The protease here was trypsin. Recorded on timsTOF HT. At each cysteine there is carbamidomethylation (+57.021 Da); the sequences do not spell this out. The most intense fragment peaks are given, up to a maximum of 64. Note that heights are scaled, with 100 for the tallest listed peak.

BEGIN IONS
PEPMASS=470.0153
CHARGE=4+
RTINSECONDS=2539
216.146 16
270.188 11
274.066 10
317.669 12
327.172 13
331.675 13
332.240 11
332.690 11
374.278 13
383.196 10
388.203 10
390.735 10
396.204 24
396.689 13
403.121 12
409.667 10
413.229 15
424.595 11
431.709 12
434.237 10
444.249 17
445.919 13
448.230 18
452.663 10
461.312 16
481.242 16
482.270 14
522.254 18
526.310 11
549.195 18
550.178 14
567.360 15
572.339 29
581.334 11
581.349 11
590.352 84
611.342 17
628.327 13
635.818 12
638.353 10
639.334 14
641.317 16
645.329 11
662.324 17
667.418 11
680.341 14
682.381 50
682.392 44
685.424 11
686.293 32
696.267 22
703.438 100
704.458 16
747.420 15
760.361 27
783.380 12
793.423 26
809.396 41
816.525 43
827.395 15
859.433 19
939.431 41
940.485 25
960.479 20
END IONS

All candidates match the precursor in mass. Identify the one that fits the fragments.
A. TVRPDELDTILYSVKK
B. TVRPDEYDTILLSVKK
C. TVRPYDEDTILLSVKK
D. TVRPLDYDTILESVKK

Answer: D

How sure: very high
Fragment matches: {"332.690": "b6-H2O^2+", "374.278": "y3", "444.249": "ESVK internal", "461.312": "y4", "522.254": "b9-H2O^2+", "567.360": "b5", "572.339": "y5-H2O", "590.352": "y5", "682.392": "b6", "685.424": "y6-H2O", "703.438": "y6", "793.423": "b14-NH3^2+", "816.525": "y7", "960.479": "b8"}